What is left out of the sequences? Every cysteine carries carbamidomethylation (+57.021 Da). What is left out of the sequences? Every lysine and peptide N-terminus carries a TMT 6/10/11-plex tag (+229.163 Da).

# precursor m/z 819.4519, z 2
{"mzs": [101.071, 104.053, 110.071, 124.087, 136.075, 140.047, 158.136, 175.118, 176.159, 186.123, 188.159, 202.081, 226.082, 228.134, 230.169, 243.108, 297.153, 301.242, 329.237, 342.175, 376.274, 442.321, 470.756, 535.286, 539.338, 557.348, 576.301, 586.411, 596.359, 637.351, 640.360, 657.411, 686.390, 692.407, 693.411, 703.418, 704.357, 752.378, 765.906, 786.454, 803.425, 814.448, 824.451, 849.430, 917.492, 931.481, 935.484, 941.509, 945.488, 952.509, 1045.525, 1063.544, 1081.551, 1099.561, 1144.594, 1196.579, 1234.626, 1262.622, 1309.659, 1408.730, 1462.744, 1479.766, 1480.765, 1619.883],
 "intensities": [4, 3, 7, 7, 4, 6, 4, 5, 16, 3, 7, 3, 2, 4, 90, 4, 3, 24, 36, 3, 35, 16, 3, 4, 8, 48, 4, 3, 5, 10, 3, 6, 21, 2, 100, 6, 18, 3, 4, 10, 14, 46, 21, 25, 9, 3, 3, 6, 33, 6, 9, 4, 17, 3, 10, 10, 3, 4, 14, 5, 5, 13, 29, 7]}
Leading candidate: VLDEQMPGYK
How sure: 99%
Lower-ranked matches: nothing close
Calculated mass: 1636.8900 Da
Precursor mass error: -0.5 ppm
Matched intensity: 69%
Cleavages seen: 9 of 9
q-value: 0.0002
Protein match: Uncharacterized protein (NEMVEDRAFT_v1g248749, A8DUP4)
Measured neutral mass: 1636.889 Da
Stretches of unproven order: none
Fragment ions: {"101.071": "imm(Q)", "104.053": "imm(M)", "136.075": "imm(Y)", "230.169": "whole tag", "301.242": "a1", "329.237": "b1", "376.274": "y1", "442.321": "b2", "539.338": "y2", "557.348": "b3", "596.359": "y3", "686.390": "b4", "693.411": "y4", "786.454": "a5", "814.448": "b5", "824.451": "y5", "917.492": "a6", "935.484": "y6-17", "945.488": "b6", "952.509": "y6", "1063.544": "y7-18", "1081.551": "y7", "1099.561": "b8", "1196.579": "y8", "1234.626": "a9", "1262.622": "b9", "1309.659": "y9"}

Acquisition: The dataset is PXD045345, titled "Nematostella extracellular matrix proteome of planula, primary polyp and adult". Sample origin: Nematostella vectensis. Recorded for this sample: material: decellularized mesoglea (extracellular matrix). Digestion: trypsin. Run on Q Exactive.